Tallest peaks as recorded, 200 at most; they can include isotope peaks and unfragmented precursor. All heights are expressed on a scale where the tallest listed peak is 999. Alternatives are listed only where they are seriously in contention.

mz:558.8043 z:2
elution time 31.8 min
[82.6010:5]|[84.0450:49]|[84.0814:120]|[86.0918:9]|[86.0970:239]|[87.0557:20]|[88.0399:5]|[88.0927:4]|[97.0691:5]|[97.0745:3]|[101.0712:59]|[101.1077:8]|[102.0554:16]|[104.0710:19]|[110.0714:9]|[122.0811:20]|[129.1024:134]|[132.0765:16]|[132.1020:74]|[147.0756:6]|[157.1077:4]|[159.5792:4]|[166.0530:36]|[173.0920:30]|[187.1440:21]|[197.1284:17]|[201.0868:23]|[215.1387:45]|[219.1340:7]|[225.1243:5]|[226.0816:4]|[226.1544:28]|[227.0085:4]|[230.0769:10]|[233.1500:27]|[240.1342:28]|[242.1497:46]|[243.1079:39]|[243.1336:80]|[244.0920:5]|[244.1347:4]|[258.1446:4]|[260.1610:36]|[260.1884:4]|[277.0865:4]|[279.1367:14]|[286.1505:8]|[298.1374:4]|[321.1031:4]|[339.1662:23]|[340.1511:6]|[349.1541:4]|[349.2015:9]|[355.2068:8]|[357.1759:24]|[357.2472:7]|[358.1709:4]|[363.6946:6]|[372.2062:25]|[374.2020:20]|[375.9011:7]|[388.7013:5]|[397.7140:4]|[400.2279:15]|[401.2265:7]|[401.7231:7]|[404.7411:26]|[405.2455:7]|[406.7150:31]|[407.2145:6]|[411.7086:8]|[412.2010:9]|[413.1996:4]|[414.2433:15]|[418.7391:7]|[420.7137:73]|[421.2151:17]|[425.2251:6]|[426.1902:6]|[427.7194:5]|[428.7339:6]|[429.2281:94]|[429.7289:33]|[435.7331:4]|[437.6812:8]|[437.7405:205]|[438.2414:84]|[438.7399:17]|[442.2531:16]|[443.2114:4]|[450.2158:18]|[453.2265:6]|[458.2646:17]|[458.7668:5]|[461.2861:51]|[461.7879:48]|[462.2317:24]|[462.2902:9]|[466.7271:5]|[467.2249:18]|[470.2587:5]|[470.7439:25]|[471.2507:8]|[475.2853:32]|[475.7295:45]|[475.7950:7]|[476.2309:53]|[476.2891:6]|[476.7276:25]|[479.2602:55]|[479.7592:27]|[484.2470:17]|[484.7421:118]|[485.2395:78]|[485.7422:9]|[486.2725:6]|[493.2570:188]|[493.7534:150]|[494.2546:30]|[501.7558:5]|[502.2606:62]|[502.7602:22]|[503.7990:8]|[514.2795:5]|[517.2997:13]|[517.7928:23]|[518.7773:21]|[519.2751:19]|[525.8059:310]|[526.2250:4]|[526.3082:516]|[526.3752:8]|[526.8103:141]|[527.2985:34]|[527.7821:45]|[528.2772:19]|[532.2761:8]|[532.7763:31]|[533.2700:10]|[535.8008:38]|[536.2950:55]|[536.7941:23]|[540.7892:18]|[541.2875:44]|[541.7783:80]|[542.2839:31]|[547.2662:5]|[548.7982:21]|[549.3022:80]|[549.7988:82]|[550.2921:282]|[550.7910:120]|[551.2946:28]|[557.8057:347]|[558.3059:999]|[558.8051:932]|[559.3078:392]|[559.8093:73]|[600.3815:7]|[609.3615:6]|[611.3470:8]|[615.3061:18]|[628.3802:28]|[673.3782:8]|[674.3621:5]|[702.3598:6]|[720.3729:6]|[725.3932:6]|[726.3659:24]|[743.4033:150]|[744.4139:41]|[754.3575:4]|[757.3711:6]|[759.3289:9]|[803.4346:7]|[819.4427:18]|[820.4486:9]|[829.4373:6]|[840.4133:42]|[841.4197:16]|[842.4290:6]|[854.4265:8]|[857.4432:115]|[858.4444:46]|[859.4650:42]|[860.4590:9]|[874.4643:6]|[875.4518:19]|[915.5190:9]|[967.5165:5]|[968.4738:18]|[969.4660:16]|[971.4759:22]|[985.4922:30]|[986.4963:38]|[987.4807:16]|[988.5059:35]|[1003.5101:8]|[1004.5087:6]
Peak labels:
132.1020 → y1
260.1610 → y2
374.2020 → y3
859.4650 → y7
988.5059 → y8
258.1446 → b2
414.2433 → b3
628.3802 → b5
743.4033 → b6
372.2062 → b6^2
857.4432 → b7
429.2281 → b7^2
493.2570 → b8^2
242.1497 → y2-H2O
243.1336 → y2-NH3
357.1759 → y3-NH3
971.4759 → y8-NH3
240.1342 → b2-H2O
611.3470 → b5-NH3
725.3932 → b6-H2O
363.6946 → b6-NH3^2
840.4133 → b7-NH3
420.7137 → b7-NH3^2
968.4738 → b8-NH3
484.2470 → b8-H2O^2
484.7421 → b8-NH3^2
101.1077 → a1
600.3815 → a5
549.7988 → precursor-H2O^2
550.2921 → precursor-NH3^2
558.8051 → precursor^2
84.0450 → E-H2O immonium
84.0814 → K-NH3 immonium
86.0970 → L/I immonium
87.0557 → N immonium
88.0399 → D immonium
101.0712 → Q immonium
102.0554 → E immonium
244.1347 → y2-NH3 M+1
421.2151 → b7-NH3^2 M+1
429.7289 → b7^2 M+1
485.2395 → b8-NH3^2 M+1
485.7422 → b8-NH3^2 M+2
550.7910 → precursor-NH3^2 M+1
551.2946 → precursor-NH3^2 M+2
559.3078 → precursor^2 M+1
559.8093 → precursor^2 M+2
841.4197 → b7-NH3 M+1
842.4290 → b7-NH3 M+2
858.4444 → b7 M+1
ID: KERTLDNQL
How sure: firm
Precursor mass error: +0.5 ppm; Share of listed intensity explained: 43%; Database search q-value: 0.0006; Protein's organism: Homo sapiens; Measured neutral mass: 1115.594 Da

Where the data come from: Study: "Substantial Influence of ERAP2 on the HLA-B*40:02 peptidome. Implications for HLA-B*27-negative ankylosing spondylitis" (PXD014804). The sample under study is from Homo sapiens. Conditions of this sample: strain: HMy2.C1R transfected with HLA-B*40:02; material: B lymphoblastoid cells; extract: HLA class I-bound peptides (W6/32 immunoaffinity, acid elution). A protease was not used on the sample before the peptides were measured. Instrument used: Q Exactive. Fragmentation used: HCD.